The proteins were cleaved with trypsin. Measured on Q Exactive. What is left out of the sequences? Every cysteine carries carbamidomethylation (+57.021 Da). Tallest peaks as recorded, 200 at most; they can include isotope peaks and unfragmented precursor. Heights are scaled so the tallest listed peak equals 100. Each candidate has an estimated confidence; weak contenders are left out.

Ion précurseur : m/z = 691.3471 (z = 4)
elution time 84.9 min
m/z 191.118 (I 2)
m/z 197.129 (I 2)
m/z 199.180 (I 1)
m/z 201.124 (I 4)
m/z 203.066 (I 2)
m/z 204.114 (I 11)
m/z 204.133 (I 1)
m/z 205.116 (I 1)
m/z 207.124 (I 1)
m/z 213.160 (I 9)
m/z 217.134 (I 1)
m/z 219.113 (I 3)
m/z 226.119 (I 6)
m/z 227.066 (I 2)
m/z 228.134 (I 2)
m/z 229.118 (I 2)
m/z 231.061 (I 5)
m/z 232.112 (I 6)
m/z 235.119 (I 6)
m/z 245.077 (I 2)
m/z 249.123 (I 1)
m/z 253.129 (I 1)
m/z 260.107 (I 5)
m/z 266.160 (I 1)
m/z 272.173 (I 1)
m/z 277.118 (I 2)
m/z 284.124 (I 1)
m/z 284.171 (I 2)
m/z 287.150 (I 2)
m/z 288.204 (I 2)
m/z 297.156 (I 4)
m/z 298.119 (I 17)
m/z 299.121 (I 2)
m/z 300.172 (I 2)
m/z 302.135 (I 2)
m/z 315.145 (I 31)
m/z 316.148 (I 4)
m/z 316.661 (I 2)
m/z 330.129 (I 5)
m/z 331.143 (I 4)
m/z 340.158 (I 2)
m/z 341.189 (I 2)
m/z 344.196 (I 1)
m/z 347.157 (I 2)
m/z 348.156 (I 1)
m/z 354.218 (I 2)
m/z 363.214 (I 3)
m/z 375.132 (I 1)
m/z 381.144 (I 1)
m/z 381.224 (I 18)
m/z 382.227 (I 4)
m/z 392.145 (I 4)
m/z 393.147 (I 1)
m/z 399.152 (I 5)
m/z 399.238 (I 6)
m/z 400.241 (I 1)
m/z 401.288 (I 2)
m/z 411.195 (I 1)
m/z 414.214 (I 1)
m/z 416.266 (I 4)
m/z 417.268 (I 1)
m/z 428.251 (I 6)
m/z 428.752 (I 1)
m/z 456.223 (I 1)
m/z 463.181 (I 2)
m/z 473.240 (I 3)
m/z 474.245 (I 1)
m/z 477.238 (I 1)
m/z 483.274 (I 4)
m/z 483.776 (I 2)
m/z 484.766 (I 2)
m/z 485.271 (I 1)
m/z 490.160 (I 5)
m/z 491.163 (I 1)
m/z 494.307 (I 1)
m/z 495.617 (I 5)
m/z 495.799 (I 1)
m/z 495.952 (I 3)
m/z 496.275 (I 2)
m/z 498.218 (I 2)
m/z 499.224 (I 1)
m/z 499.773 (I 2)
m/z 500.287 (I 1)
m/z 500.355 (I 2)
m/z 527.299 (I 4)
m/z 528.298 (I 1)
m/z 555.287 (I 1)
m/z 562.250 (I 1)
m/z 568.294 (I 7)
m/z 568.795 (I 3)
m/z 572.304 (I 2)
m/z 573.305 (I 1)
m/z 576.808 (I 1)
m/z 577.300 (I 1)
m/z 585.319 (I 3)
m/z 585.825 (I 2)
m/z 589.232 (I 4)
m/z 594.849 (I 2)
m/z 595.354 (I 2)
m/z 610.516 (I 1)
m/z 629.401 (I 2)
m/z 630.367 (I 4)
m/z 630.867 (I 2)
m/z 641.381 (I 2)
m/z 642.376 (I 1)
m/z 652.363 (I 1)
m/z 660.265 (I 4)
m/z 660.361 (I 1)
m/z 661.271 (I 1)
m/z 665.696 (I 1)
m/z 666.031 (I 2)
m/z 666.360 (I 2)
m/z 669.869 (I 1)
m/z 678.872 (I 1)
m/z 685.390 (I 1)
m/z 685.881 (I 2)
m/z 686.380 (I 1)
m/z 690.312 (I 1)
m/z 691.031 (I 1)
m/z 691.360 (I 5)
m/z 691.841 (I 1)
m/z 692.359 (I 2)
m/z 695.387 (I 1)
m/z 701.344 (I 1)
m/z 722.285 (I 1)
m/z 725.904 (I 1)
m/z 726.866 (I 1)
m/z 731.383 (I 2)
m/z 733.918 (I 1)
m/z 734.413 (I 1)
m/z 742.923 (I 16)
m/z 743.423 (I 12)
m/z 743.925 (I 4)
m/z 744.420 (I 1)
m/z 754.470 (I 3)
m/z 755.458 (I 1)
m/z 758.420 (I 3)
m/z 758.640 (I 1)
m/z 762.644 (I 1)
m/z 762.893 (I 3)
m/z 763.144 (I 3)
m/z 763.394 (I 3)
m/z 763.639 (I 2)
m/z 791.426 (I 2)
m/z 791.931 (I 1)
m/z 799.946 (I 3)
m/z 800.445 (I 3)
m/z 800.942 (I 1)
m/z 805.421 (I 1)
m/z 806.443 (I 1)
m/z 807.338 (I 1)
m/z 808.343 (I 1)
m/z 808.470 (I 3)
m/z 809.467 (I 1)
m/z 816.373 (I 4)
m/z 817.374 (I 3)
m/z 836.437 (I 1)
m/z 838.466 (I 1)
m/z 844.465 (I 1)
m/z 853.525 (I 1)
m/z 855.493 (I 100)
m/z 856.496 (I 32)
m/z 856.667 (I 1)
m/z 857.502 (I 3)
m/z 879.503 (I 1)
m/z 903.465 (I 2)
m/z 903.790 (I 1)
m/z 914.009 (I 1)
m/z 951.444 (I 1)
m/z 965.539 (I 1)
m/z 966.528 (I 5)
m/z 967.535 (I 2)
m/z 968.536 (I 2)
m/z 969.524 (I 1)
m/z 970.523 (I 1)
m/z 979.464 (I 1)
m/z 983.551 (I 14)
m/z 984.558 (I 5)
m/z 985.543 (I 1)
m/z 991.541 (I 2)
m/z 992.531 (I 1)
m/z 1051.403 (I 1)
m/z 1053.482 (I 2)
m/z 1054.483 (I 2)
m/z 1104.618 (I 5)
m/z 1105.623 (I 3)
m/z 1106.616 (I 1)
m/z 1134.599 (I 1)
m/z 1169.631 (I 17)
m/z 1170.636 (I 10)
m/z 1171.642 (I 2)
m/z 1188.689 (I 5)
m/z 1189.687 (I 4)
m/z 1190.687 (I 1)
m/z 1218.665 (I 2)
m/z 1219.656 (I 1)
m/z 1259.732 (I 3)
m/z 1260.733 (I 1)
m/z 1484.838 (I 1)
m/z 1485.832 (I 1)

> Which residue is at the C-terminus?
Lysine, K.

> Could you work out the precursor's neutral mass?
2761.359 Da, from (m/z − 1.00728) × 4.

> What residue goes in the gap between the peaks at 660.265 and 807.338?
Observed 147.073, residue mass 147.068, matched to phenylalanine (F).

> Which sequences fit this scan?
#1 DDVCVAFEDINPQAPTHVLFIPHK | 99%

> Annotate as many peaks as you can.
* 191.118 = y3^2
* 203.066 = a2
* 231.061 = b2
* 266.160 = y2-18
* 284.171 = y2
* 297.156 = int. PQA
* 302.135 = a3
* 330.129 = b3
* 331.143 = int. CVA
* 348.156 = int. AFE
* 363.214 = y3-18
* 375.132 = int. DVC
* 381.224 = y3
* 382.227 = y3 13C
* 392.145 = int. FED
* 393.147 = int. FED 13C
* 463.181 = int. AFED
* 490.160 = b4
* 491.163 = b4 13C
* 494.307 = y4
* 495.617 = y13^3
* 495.799 = y8^2
* 495.952 = y13^3 13C
* 589.232 = b5
* 594.849 = y10^2
* 595.354 = y10^2 13C
* 630.367 = y11^2
* 630.867 = y11^2 13C
* 641.381 = y5
* 660.265 = b6
* 661.271 = b6 13C
* 685.390 = y12-18^2
* 685.881 = y12-17^2
* 686.380 = y12-17^2 13C
* 695.387 = int. PTHVLF
* 733.918 = y13-18^2
* 734.413 = y13-17^2
* 742.923 = y13^2
* 743.423 = y13^2 13C
* 743.925 = y13^2 13C2
* 744.420 = y13^2 13C3
* 754.470 = y6
* 791.426 = y14-17^2
* 791.931 = y14-17^2 13C
* 799.946 = y14^2
* 800.445 = y14^2 13C
* 800.942 = y14^2 13C2
* 807.338 = b7
* 808.343 = b7 13C
* 853.525 = y7
* 914.009 = y16^2
* 969.524 = y17-18^2
* 1051.403 = b9
* 1188.689 = y10
* 1189.687 = y10 13C
* 1190.687 = y10 13C2
* 1259.732 = y11
* 1260.733 = y11 13C
* 1484.838 = y13
* 1485.832 = y13 13C

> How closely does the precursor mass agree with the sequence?
Theoretical m/z 691.3456; mass error +2.1 ppm.

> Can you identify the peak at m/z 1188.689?
The peak at m/z 1188.689 is the ion y10, which here means the last 10 residues (PTHVLFIPHK), charge 1+.

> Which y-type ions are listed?
y2, y3, y4, y5, y6, y7, y8, y10, y11, y13, y14 and y16.

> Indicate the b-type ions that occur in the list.
b2, b3, b4, b5, b6, b7 and b9.